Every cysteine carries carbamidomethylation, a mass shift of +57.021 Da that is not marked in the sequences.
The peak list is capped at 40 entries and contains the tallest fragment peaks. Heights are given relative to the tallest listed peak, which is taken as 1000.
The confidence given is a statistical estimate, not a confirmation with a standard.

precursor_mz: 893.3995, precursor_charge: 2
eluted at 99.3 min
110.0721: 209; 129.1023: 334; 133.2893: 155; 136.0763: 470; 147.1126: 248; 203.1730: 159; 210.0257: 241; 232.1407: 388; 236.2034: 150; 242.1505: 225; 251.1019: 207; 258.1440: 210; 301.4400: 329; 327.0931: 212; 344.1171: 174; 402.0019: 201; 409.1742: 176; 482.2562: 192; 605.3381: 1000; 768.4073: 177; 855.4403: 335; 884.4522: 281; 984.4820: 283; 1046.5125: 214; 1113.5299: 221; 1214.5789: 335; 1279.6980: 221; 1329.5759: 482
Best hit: DNGGLDTEESYPYLGR, near certain, 99%
Theoretical neutral mass: 1784.7853 Da
Precursor error: -0.5 ppm
Intensity explained: 55%
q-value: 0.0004
Precursor neutral mass: 1784.784 Da
Peak labels: imm. Y (136.08), y2 (232.14), internal SY (251.10), b4-NH3 (327.09), b4 (344.12), y5 (605.34), y6 (768.41), y7 (855.44), y8 (984.48), y9 (1113.53), y10 (1214.58), y11 (1329.58)

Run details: Species sampled: Sus scrofa domesticus. The peptides result from digestion with trypsin. For these measurements the instrument was Q Exactive HF and fragmentation was done by HCD.